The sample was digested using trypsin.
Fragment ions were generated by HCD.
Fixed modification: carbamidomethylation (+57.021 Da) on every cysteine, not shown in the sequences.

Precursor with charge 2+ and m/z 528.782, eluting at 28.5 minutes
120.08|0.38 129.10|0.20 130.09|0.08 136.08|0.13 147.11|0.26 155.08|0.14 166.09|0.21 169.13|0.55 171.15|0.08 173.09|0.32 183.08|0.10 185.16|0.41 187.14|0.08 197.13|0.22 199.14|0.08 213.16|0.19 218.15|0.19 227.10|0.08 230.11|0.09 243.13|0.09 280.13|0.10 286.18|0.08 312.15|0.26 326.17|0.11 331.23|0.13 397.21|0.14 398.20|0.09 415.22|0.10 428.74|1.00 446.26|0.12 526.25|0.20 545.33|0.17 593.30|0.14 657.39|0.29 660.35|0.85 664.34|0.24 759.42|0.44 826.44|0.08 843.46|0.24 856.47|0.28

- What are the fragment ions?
  147.11 y1 +K
218.15 y2 +A
331.23 y3 +I
446.26 y4 +D
545.33 y5 +V
660.35 y6 +D
759.42 y7 +V
856.47 y8 +P
428.74 y8^2
397.21 b4
129.10 y1-18
130.09 y1-17
183.08 b2-18
280.13 b3-18
173.09 a2
169.13 int(PV-28)
197.13 int(PV)
312.15 int(PVD)
526.25 int(PVDVD)

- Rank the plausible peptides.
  {"EAPVDVDIAK": 0.99}

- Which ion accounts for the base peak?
  The identity of the m/z 428.74 peak is y8^2: the last 8 residues (PVDVDIAK), charge 2+.

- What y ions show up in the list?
  y1, y2, y3, y4, y5, y6, y7 and y8.

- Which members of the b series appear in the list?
  b4.

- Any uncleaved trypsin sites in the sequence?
  Missed cleavages: none.